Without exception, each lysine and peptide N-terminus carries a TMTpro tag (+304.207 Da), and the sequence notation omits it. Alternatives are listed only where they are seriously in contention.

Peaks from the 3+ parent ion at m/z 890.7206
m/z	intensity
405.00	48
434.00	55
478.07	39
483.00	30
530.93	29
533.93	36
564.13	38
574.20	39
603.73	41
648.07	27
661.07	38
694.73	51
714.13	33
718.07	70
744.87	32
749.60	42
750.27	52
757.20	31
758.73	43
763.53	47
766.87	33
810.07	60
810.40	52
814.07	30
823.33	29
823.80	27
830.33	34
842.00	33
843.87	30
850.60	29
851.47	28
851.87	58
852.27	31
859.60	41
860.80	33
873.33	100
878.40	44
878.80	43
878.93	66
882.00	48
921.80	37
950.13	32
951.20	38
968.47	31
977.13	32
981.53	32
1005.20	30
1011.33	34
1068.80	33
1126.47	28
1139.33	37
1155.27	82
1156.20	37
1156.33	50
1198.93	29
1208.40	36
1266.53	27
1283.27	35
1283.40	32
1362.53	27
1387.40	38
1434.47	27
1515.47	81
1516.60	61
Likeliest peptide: GGGGGGYGSGGS(-18.01)SYGSGGGSYGSGGGGGGGR
ID confidence: unlikely, 15%
Also possible: GGGGGGYGSGGSS(-18.01)YGSGGGSYGSGGGGGGGR - unlikely, 15%; something else - likely, 70%
The fragments leave the site open.
Precursor neutral mass: 2669.140 Da
Ions assigned under the best match: y8 574.20, y9 661.07, y10 718.07, y15 1139.33, y17 1283.27, y21++ 830.33, y29++ 1126.47, y30++ 1155.27, b7 810.07, b10 1011.33, b14 1387.40, b18++ 823.33, b19++ 851.87, b21++ 977.13, b22++ 1005.20

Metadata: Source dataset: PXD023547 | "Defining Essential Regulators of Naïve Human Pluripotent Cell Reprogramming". Sample: Homo sapiens. Experimental condition: material: pluripotent stem cell chromatin; extract: anti-PCGF3+5 chromatin immunoprecipitation (RIME). Peptides were produced with trypsin as the protease. For these measurements the instrument was Orbitrap Fusion Lumos and fragmentation was done by CID. Fragment tolerance: 0.5 m/z.